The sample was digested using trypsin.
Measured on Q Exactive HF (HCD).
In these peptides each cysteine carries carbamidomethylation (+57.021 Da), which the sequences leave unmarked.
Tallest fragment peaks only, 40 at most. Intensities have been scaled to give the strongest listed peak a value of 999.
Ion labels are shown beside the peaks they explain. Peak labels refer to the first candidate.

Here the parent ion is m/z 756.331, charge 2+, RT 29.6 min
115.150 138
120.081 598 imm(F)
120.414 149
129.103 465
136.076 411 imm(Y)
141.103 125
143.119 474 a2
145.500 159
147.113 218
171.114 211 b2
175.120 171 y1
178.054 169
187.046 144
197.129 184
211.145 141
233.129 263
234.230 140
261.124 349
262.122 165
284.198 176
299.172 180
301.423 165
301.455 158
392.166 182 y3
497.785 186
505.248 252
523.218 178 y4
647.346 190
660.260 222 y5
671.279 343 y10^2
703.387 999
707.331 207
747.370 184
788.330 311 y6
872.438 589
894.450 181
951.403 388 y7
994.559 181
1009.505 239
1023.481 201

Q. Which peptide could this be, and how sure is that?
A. AVFNEYQHMCGR (high, 99%)

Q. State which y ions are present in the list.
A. y1, y3, y4, y5, y6, y7 and y10.